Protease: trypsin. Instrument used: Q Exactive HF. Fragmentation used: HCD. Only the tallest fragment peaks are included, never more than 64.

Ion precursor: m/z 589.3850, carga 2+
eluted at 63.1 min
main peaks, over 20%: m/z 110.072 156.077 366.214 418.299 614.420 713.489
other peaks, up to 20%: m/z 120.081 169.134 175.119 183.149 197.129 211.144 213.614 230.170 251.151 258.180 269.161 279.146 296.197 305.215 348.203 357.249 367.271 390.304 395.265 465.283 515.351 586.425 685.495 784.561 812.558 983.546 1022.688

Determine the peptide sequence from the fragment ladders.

The precursor is at m/z 589.3850, its charge is 2+, and its neutral mass is 1176.755 Da.

Here is the y series, read from the C-terminus and starting from water plus a proton (19.018):
y1 156.077: +137.059 = H
y2 269.161: +113.084 = L/I
y3 366.214: +97.053 = P
y4 465.283: +99.069 = V
Delta mass, final y ion to intact peptide (MH+): 712.48 = a gap of unknown composition

Starting from a proton (1.007), the b series reads from the N-terminus:
b1 418.299: +417.292 = L/I with the terminal +304.21
b2 515.351: +97.052 = P
b3 614.420: +99.069 = V
b4 713.489: +99.069 = V
b5 812.558: +99.069 = V
b7 1022.688: +210.130 = a gap consistent with L/I + P
Spacing between the final b ion and MH+ minus water: 137.06 = H

The peptide [TMTpro]-LPVVVPLH is the match, with a theoretical mass of 1176.756 Da. The mass differences alone cannot distinguish L from I.

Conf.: high
Ions assigned: {"110.072": "imm(H)", "156.077": "y1", "169.134": "internal-PV-CO", "183.149": "internal-PL-CO", "197.129": "internal-PV", "211.144": "internal-PL", "251.151": "y2-H2O", "269.161": "y2", "296.197": "internal-PVV", "305.215": "whole tag", "348.203": "y3-H2O", "366.214": "y3", "390.304": "a1", "395.265": "internal-PVVV", "418.299": "b1", "465.283": "y4", "515.351": "b2", "586.425": "a3", "614.420": "b3", "685.495": "a4", "713.489": "b4", "784.561": "a5", "812.558": "b5", "1022.688": "b7"}